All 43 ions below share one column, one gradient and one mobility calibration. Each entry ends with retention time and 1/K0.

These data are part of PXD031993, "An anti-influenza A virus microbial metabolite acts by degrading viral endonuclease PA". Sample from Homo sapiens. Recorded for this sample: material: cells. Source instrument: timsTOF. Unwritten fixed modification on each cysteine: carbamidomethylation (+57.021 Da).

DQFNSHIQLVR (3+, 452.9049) RT 36.3 min; 1/K0 = 0.812
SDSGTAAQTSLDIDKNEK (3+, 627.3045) RT 18.5 min; 1/K0 = 0.905
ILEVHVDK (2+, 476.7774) RT 20.9 min; 1/K0 = 0.850
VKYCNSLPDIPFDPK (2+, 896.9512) RT 55.8 min; 1/K0 = 1.150
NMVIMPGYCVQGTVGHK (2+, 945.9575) RT 46.9 min; 1/K0 = 1.173
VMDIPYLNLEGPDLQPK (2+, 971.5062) RT 80.4 min; 1/K0 = 1.154
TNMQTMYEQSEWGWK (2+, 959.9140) RT 58.4 min; 1/K0 = 1.109
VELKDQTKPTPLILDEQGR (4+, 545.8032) RT 37.2 min; 1/K0 = 0.870
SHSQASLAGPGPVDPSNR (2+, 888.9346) RT 19.3 min; 1/K0 = 1.086
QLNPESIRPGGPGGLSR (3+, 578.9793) RT 33.6 min; 1/K0 = 0.856
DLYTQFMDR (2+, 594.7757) RT 60.1 min; 1/K0 = 0.905
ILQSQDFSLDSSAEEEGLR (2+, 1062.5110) RT 54.8 min; 1/K0 = 1.208
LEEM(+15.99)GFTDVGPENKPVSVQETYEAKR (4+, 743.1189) RT 50.8 min; 1/K0 = 0.965
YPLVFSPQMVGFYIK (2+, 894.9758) RT 86.7 min; 1/K0 = 1.164
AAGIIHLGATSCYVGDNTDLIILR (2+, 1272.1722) RT 74.1 min; 1/K0 = 1.306
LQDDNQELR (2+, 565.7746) RT 11.4 min; 1/K0 = 0.907
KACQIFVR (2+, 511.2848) RT 16.9 min; 1/K0 = 0.859
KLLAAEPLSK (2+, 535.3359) RT 24.4 min; 1/K0 = 0.915
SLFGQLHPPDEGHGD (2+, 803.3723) RT 45.1 min; 1/K0 = 1.081
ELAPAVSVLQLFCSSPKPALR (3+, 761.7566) RT 83.8 min; 1/K0 = 0.994
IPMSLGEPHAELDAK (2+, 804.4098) RT 40.3 min; 1/K0 = 1.062
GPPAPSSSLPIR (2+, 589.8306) RT 34.7 min; 1/K0 = 0.908
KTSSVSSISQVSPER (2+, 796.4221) RT 17.6 min; 1/K0 = 1.042
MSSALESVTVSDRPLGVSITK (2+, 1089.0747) RT 55.8 min; 1/K0 = 1.313
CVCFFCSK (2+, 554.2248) RT 38.7 min; 1/K0 = 0.873
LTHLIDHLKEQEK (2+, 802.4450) RT 19.2 min; 1/K0 = 1.085
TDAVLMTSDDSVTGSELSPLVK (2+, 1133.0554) RT 66.3 min; 1/K0 = 1.252
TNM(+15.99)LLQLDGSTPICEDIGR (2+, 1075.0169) RT 64.1 min; 1/K0 = 1.223
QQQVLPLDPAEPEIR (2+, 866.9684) RT 56.8 min; 1/K0 = 1.089
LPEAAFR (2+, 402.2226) RT 29.0 min; 1/K0 = 0.785
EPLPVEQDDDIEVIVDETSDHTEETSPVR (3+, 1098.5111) RT 70.6 min; 1/K0 = 1.239
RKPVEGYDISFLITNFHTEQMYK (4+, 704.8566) RT 68.5 min; 1/K0 = 0.989
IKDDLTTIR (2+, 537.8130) RT 21.6 min; 1/K0 = 0.895
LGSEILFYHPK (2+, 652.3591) RT 59.7 min; 1/K0 = 1.009
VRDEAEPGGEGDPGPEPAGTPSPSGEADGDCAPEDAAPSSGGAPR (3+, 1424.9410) RT 29.6 min; 1/K0 = 1.167
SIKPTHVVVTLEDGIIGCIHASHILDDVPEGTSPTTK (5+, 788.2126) RT 78.0 min; 1/K0 = 1.022
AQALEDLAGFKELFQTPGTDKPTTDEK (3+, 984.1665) RT 71.4 min; 1/K0 = 1.117
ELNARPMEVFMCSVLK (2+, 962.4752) RT 77.2 min; 1/K0 = 1.228
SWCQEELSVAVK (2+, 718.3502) RT 46.5 min; 1/K0 = 0.999
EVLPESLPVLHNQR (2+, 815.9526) RT 49.6 min; 1/K0 = 1.087
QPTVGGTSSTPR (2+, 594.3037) RT 9.4 min; 1/K0 = 0.926
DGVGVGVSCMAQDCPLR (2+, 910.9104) RT 48.9 min; 1/K0 = 1.126
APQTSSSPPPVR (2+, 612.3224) RT 10.8 min; 1/K0 = 0.920